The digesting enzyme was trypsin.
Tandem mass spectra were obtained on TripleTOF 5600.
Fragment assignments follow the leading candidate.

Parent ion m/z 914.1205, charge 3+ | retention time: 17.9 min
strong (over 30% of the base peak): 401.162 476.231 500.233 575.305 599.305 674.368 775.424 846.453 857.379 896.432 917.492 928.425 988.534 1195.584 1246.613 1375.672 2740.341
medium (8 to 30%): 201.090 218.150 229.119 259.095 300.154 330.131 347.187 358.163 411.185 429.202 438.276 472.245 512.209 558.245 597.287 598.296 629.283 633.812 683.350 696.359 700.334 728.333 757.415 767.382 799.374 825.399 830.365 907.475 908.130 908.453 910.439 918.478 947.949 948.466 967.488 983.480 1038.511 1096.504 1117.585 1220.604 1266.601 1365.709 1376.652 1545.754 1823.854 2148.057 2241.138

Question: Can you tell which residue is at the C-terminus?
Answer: K (lysine).

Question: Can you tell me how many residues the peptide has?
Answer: The peptide is 27 residues long.

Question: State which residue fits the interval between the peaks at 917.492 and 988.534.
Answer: They sit 71.042 apart, and that matches alanine (A) (residue mass 71.037).

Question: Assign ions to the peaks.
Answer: {"218.150": "y2 +AK", "347.187": "y3 +E", "476.231": "y4 +E", "575.305": "y5 +V", "674.368": "y6 +V", "775.424": "y7 +T", "846.453": "y8 +A", "917.492": "y9 +A", "988.534": "y10 +A", "1117.585": "y11 +E", "1246.613": "y12 +E", "1375.672": "y13 +E", "1545.754": "y15 +AV", "2241.138": "y22", "201.090": "b2 +AE", "330.131": "b3 +E", "401.162": "b4 +A", "500.233": "b5 +V", "599.305": "b6 +V", "728.333": "b7 +E", "857.379": "b8 +E", "928.425": "b9 +A", "1096.504": "b11 +PA", "1195.584": "b12 +V", "1266.601": "b13 +A", "1365.709": "b14 +V", "1823.854": "b18", "757.415": "y7-H2O", "2148.057": "b22-H2O", "908.130": "prec-H2O^3+", "908.453": "prec-NH3^3+", "2740.341": "prec", "229.119": "internal VE", "300.154": "internal EAV", "358.163": "internal VEE"}

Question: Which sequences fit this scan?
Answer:
* AEEAVVEEAPAVAVEEEAAATVVEEAK - confident

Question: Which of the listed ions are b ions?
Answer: b2, b3, b4, b5, b6, b7, b8, b9, b11, b12, b13, b14 and b18.

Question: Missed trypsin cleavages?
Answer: It has none.

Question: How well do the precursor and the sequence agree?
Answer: +2.1 ppm, based on a calculated m/z of 914.1185.

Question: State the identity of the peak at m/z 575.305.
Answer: For m/z 575.305, the assignment is y5: the last 5 residues (VEEAK), charge 1+.